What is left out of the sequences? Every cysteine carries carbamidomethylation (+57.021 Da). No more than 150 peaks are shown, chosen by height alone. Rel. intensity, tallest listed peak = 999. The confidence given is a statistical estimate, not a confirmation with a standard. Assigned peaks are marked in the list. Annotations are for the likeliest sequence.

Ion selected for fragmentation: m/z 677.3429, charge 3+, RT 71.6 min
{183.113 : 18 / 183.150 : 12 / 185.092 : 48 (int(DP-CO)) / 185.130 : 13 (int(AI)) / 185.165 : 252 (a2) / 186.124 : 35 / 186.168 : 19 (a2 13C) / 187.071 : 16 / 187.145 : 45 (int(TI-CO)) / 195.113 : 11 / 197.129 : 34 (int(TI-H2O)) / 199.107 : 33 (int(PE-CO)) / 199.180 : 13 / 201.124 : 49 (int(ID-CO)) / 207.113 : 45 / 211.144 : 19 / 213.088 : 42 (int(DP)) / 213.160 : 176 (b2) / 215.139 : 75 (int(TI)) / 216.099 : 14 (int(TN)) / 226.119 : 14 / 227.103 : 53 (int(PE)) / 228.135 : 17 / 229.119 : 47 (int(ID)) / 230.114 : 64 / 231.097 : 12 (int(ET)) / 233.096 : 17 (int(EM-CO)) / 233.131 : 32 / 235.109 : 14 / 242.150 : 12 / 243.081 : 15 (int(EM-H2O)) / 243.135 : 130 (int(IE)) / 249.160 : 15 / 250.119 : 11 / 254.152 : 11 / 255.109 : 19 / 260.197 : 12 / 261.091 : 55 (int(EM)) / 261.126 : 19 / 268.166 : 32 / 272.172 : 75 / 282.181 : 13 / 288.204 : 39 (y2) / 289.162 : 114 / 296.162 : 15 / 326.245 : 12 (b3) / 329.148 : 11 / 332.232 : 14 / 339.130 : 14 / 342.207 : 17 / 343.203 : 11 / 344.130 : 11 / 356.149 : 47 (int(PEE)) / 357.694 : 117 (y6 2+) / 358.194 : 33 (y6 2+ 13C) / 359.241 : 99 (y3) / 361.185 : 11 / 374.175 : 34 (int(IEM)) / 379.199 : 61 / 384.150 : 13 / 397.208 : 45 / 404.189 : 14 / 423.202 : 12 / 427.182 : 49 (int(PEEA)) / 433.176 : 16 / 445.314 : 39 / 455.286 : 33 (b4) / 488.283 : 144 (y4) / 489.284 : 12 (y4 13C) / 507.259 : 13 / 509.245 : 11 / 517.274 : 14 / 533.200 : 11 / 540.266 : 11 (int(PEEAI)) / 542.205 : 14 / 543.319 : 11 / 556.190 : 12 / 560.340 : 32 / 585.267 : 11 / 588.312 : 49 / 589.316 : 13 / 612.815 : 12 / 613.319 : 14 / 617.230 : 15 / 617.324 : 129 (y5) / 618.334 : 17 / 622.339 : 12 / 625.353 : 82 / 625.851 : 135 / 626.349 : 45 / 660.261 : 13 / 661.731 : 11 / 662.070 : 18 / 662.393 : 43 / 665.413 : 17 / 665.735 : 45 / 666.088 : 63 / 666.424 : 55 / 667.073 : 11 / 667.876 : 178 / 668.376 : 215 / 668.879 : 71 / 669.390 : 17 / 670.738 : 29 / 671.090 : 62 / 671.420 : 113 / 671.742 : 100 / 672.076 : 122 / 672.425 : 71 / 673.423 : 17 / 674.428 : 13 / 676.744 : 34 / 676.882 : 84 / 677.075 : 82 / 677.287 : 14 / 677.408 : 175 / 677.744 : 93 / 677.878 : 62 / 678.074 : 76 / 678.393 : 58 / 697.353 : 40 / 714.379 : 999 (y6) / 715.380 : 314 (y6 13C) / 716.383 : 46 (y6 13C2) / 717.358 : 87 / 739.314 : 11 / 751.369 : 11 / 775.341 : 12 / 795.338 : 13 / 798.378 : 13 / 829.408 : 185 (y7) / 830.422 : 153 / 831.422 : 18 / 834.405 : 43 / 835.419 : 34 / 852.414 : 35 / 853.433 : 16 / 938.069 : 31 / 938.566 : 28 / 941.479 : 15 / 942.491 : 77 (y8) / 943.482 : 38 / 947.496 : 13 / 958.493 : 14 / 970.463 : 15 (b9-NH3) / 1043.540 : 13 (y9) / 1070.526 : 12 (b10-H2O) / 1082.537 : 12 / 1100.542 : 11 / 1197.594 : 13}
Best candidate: LVIEMETNGTIDPEEAIR
Est. probability: 99%
Explained intensity: 46% | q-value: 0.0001 | Observed mass: 2029.007 Da | Order taken from the database: L1-V2, M5-G9, I17-R18

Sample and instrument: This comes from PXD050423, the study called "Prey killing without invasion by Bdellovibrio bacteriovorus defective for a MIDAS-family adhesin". The sample: organism: Escherichia coli prey with Bdellovibrio bacteriovorus predator; strain: B. bacteriovorus HD100 Δbd0875 on E. coli S17-1; material: empty bdelloplasts enriched by Percoll gradient; genotype: predator deletion of bd0875 (MIDAS adhesin). The digest was prepared with trypsin. How were the spectra acquired? On Q Exactive, using HCD.